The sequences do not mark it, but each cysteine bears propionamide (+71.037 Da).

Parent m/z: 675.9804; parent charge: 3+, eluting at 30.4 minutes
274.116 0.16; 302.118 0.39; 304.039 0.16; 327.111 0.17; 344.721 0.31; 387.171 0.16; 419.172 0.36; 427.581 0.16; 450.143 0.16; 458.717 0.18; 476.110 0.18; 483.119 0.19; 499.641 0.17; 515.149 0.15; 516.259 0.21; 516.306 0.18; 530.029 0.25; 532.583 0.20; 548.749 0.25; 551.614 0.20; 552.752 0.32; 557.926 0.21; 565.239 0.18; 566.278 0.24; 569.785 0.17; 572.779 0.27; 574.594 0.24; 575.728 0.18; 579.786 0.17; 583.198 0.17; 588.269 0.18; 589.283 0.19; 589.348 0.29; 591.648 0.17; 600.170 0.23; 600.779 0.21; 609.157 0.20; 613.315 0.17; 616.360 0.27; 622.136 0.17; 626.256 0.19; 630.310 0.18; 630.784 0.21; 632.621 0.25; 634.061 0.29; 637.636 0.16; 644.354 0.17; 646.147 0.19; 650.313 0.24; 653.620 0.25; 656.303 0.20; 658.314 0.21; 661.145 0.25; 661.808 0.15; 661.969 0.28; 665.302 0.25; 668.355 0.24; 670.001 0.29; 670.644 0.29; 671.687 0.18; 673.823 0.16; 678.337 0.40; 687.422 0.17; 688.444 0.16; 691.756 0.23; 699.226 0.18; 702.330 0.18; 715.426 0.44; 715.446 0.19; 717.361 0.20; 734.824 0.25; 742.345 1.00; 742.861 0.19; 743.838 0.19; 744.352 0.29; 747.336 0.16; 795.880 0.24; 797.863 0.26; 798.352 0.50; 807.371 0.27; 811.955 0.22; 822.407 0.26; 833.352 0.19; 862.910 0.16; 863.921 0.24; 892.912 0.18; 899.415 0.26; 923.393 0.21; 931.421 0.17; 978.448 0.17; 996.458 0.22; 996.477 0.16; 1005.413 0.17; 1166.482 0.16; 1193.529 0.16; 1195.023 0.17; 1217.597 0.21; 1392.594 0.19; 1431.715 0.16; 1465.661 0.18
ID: DWIQHQNTSTHIESCR
Posterior probability: 90%
Mods: only the fixed ones | Formula: C84H128N28O29S | Precursor error: +3.5 ppm | Species: Homo sapiens | Stretches of unproven order: I3-Q4, H5-N7, T8-S9, T10-H11, S14-R16
Annotation: a2 (274.116), b2 (302.118), y3-NH3 (419.172), y7^2 (458.717), y9^2 (552.752), y4 (565.239), y10-H2O^2 (600.779), y15^3 (637.636), y11-NH3^2 (665.302), y5 (678.337), y12^2 (742.345), b13^2 (795.880), y13-NH3^2 (797.863), y6-NH3 (798.352), y14^2 (862.910), y7-NH3 (899.415), b10-H2O (1193.529), y12-H2O (1465.661)

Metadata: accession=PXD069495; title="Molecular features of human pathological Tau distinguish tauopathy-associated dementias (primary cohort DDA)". The sample analysed here came from Homo sapiens. Sample details: material: cerebral cortex; clinical group: chronic traumatic encephalopathy; extract: sarkosyl-insoluble fraction. Proteins were cut into peptides with trypsin. Recorded on timsTOF Pro.